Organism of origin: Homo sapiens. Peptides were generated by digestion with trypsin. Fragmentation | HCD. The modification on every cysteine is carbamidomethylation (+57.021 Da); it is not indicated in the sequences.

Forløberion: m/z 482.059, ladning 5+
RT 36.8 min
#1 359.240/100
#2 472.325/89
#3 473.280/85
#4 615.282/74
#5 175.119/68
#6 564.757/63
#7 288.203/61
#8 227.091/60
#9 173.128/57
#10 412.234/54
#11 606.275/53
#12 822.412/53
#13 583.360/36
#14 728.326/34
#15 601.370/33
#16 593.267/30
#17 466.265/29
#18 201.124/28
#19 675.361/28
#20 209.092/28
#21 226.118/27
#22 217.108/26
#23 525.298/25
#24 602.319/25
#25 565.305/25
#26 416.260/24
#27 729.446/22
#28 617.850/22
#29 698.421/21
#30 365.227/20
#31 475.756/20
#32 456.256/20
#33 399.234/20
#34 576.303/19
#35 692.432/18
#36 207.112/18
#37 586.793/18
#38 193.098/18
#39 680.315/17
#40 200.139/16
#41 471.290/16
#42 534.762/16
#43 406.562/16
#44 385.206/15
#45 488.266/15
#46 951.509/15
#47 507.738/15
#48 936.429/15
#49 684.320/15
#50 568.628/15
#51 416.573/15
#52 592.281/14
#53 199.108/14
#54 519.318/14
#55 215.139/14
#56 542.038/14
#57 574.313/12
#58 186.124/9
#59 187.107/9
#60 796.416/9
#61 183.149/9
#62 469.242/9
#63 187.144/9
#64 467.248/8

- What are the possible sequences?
  NKSDKLEELDGKVKGYEGQLR
Estimated probability: 99%

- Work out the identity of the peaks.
  m/z 175.119: y1+
m/z 226.118: b2-NH3+
m/z 288.203: y2+
m/z 399.234: y3-NH3+
m/z 412.234: y11+++
m/z 416.260: y3+
m/z 456.256: y4-NH3+
m/z 467.248: y8-NH3++
m/z 473.280: y4+
m/z 475.756: y8++
m/z 488.266: y13+++
m/z 525.298: y9++
m/z 586.793: b10++
m/z 602.319: y5+
m/z 617.850: y11++
m/z 675.361: y12++
m/z 796.416: y14++
m/z 822.412: y7+